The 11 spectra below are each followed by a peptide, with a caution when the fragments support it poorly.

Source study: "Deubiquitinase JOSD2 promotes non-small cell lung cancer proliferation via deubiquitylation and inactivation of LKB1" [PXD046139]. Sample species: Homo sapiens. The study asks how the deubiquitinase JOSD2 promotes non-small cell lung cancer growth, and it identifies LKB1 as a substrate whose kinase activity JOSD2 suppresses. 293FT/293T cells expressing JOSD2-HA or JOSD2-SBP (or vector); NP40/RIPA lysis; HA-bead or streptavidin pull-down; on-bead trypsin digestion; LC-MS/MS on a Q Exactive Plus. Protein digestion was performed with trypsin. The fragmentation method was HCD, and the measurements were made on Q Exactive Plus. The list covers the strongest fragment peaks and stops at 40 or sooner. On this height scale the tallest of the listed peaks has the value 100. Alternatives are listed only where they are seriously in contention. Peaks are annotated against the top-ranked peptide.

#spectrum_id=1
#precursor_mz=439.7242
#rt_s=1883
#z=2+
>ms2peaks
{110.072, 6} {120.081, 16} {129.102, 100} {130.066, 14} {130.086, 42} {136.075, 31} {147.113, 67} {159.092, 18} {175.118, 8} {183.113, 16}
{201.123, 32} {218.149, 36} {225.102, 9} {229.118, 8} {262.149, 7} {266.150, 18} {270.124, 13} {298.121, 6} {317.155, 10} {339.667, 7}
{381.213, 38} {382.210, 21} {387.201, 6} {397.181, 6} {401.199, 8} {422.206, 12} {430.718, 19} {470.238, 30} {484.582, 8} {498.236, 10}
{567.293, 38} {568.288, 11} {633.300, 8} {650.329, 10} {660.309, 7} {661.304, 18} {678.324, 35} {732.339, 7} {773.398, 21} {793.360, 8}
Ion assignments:
129.102 → y1-H2O
130.086 → y1-NH3
136.075 → imm Y
147.113 → y1
159.092 → imm W
201.123 → a2
218.149 → y2
229.118 → b2
270.124 → int. T(-h2o)W
317.155 → y5-NH3^2+
381.213 → y3
382.210 → y6^2+
430.718 → prec-H2O^2+
470.238 → a4
498.236 → b4
567.293 → y4
633.300 → y5-NH3
650.329 → y5
661.304 → b5
732.339 → b6
Candidate peptides: {"DLT(-h2o)WYAK": "90%"}
Error: +0.5 ppm
Share of listed intensity explained: 71%
Bond coverage: 6 of 6
Organism: Homo sapiens

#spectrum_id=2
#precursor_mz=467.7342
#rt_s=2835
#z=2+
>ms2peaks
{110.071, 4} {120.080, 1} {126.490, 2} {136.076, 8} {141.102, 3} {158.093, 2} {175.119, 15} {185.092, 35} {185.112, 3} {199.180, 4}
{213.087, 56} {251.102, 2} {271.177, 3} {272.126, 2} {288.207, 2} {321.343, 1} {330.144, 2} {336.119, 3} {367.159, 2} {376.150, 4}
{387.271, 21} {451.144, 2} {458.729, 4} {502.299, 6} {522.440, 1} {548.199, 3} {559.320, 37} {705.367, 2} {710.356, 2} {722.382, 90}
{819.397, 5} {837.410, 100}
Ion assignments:
136.076 → imm Y
158.093 → y1-NH3
175.119 → y1
185.092 → a2
213.087 → b2
271.177 → y2-NH3
272.126 → int. GDV
288.207 → y2
336.119 → int. DYG
376.150 → b3
387.271 → y3
451.144 → int. DYGD
458.729 → prec-H2O^2+
502.299 → y4
548.199 → b5
559.320 → y5
722.382 → y6
819.397 → y7-H2O
837.410 → y7
Candidate peptides: {"PDYGDVLR": "99%"}
Error: -1.9 ppm
Share of listed intensity explained: 93%
Bond coverage: 7 of 7
Organism: Homo sapiens

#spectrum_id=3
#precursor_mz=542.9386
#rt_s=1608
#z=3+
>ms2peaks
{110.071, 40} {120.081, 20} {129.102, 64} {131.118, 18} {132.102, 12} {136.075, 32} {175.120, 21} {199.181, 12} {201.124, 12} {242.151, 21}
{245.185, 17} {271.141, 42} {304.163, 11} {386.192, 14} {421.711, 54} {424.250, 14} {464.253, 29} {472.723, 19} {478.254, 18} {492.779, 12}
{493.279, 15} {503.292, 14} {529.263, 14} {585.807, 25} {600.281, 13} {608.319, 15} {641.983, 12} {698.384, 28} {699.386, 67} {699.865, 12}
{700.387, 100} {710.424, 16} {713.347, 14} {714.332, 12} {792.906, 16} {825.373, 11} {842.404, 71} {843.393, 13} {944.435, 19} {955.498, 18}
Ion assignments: no assignments
Candidate peptides: none found

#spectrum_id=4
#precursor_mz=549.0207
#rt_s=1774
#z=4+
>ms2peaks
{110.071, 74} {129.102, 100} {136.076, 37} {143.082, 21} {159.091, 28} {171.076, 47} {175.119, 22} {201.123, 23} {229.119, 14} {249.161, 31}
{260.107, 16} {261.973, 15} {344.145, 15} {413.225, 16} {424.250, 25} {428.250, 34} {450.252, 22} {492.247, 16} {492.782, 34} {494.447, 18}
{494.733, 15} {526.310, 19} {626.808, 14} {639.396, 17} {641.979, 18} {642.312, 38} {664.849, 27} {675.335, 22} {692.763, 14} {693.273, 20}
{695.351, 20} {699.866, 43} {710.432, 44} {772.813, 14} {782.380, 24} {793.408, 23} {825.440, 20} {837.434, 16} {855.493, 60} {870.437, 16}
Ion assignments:
110.071 → imm H
143.082 → a2
159.091 → imm W
171.076 → b2
175.119 → y1
344.145 → int. LDD
424.250 → y7^2+
492.782 → y8^2+
526.310 → y4
639.396 → y5
641.979 → y16^3+
642.312 → y16^3+ isotope
699.866 → y12^2+
710.432 → y6
Candidate peptides: {"(+26)-SGVSDHWALDDHHALHLTR": "75%"}

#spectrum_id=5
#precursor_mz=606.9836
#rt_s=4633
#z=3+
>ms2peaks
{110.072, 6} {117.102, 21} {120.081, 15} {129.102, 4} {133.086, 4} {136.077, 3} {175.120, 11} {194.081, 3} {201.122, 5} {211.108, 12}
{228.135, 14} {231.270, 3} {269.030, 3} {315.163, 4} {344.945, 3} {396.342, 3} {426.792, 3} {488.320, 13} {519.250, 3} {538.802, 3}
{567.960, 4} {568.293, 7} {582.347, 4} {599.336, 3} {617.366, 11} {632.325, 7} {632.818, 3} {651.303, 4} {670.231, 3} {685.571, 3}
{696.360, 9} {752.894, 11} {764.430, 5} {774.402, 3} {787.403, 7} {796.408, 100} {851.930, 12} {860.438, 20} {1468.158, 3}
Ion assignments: no assignments
Candidate peptides: unassigned

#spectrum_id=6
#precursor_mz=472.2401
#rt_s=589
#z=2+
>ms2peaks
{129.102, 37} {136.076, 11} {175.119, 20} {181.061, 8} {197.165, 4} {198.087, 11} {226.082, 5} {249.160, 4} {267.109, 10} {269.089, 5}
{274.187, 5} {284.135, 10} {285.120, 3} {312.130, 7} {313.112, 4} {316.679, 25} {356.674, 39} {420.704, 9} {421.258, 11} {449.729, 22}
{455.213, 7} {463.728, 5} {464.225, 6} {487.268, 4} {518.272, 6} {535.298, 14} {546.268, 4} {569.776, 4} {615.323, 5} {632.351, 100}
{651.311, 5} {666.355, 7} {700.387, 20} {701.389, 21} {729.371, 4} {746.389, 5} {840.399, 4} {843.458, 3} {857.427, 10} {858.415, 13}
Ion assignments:
175.119 → y1
181.061 → b2-NH3
198.087 → b2
274.187 → y2
284.135 → a3
312.130 → b3
316.679 → y5^2+
421.258 → y3
463.728 → prec-NH3^2+
518.272 → y4-NH3
535.298 → y4
615.323 → y5-NH3
632.351 → y5
729.371 → y6-NH3
746.389 → y6
Candidate peptides: {"NT(-h2o)NPNFVR": "90%"}
Error: -1.6 ppm
Share of listed intensity explained: 47%
Bond coverage: 6 of 7

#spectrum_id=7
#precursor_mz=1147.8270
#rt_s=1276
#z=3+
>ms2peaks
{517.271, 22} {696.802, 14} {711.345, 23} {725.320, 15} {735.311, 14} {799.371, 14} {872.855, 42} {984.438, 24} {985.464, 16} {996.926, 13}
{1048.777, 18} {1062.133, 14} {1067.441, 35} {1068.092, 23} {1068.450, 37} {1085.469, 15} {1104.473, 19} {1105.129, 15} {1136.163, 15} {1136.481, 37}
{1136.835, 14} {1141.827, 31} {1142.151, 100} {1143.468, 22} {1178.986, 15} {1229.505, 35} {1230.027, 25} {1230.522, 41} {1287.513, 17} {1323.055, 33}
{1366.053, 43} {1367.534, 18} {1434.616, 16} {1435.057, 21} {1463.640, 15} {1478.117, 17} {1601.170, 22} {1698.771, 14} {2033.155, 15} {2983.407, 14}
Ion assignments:
517.271 → y5
696.802 → y14^2+
711.345 → b7
725.320 → y15^2+
872.855 → y18^2+
984.438 → b10
996.926 → b20^2+
1067.441 → y33^3+
1068.450 → b11-NH3
1085.469 → b11
1141.827 → prec-H2O^3+
1142.151 → prec-NH3^3+
1178.986 → y24^2+
1229.505 → y25^2+
1366.053 → y28^2+
1434.616 → y29^2+
1478.117 → y30^2+
Candidate peptides: {"LQGTSSHSADTPEASLDSGEGPSGMASQGC(cam)PSASR, carrying a sodium ion in place of a proton (+21.982 Da) at an undetermined site": "40%"}

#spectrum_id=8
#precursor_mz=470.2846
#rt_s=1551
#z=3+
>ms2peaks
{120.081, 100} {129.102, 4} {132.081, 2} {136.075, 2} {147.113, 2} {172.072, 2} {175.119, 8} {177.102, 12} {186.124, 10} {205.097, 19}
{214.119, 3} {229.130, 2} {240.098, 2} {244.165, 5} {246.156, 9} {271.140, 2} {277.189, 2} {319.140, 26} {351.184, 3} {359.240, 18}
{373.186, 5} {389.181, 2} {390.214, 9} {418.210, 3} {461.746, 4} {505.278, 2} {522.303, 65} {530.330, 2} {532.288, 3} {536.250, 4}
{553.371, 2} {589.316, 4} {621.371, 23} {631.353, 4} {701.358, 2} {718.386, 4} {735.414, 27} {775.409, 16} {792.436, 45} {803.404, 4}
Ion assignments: no assignments
Candidate peptides: no confident match

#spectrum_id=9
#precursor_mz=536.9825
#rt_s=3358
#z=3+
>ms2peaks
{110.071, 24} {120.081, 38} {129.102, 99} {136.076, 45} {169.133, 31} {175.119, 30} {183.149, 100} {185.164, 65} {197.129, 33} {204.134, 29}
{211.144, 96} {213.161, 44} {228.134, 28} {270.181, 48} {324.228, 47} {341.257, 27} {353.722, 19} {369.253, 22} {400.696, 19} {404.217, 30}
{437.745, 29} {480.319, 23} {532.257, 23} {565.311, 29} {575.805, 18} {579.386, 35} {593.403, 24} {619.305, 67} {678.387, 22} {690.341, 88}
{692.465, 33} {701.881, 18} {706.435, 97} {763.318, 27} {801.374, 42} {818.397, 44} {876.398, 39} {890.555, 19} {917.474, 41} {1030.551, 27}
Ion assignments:
129.102 → y1-H2O
185.164 → a2
213.161 → b2
270.181 → b3
324.228 → int. PII
341.257 → a4
369.253 → b4
400.696 → y7-H2O^2+
404.217 → y3
579.386 → b6
619.305 → y5
690.341 → y6
692.465 → b7
801.374 → y7-NH3
818.397 → y7
917.474 → y8
1030.551 → y9
Candidate peptides: {"VLGVPIIVQASQAE(cam)K": "50%", "VLGVPIIVQASQAEK(cam)": "20%"}

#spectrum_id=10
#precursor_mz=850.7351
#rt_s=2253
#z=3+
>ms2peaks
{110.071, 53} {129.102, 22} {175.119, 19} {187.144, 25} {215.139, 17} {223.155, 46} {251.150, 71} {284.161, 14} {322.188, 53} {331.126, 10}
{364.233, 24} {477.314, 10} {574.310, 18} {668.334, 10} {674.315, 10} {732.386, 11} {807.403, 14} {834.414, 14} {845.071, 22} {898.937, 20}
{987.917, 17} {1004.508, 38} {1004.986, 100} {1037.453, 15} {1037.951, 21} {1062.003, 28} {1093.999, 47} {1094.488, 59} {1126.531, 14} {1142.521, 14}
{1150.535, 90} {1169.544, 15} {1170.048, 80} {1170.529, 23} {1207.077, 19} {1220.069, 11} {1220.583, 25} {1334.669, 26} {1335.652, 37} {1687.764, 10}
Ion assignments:
110.071 → imm H
175.119 → y1
223.155 → a2
251.150 → b2
364.233 → b3
477.314 → b4
574.310 → y4
845.071 → prec-NH3^3+
987.917 → y15^2+
1037.453 → y16^2+
1037.951 → y16^2+ isotope
1093.999 → y17^2+
1150.535 → y18^2+
1207.077 → y19^2+
Candidate peptides: {"HLILVVNYSC(cam)PNHYEDYVHR and a sodium ion in place of a proton (+21.982 Da), position not fixed by the fragments": "40%"}

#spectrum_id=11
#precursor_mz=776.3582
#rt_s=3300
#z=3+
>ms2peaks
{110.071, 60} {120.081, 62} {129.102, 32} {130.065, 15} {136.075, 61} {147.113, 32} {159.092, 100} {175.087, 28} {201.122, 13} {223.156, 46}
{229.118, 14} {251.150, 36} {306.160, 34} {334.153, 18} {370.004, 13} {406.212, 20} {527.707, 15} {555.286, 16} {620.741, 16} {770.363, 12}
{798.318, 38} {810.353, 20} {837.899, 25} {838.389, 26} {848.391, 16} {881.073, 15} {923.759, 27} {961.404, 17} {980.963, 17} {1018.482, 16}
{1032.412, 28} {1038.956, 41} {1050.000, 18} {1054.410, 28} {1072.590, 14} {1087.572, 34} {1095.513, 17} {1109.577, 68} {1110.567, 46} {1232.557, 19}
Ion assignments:
110.071 → imm H
129.102 → y1-H2O
136.075 → imm Y
147.113 → y1
159.092 → imm W
201.122 → y2-NH3
223.156 → a2
251.150 → b2
406.212 → y4
555.286 → y11^2+
770.363 → prec-H2O^3+
798.318 → b7
1032.412 → b9
1038.956 → y19^2+
1095.513 → y20^2+
1109.577 → y11
Candidate peptides: {"HLC(cam)GDTNYAWPTAEIAVMGAK, carrying a sodium ion in place of a proton (+21.982 Da) at an undetermined site": "40%"}